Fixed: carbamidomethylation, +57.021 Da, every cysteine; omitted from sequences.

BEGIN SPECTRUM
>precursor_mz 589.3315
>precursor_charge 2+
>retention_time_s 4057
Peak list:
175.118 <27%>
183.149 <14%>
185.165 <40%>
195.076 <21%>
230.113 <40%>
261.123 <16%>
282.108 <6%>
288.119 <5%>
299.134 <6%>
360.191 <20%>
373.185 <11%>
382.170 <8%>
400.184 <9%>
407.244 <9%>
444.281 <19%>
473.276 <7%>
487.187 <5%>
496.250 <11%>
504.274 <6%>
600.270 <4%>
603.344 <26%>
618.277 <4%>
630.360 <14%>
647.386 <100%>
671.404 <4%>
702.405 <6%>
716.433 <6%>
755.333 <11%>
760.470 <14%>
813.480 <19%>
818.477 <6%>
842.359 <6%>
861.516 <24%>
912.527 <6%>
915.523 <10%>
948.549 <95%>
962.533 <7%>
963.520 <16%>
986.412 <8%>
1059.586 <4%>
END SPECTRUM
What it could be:
#1 TQSTIPYVLR, probability 99%
PTMs: none | Cleavages seen: 5 of 9 | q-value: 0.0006 | Source protein: Fibrinogen gamma chain (fgg, A0A1S3RF10) | Location: 257-266 | Measured neutral mass: 1176.648 Da | Specificity: one end was not made by the enzyme
Peak assignments:
647.386	y5
948.549	y8
230.113	b2
175.118	y1
861.516	y7
360.191	int(PYV)
261.123	int(PY)
760.470	y6
630.360	y5-NH3
400.184	b4-H2O
473.276	int(IPYV)
299.134	b3-H2O
1059.586	y9-NH3

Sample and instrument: The sample was sourced from Salmo salar. Conditions of this sample: material: blood plasma. Protease used: trypsin. Measured on Q Exactive.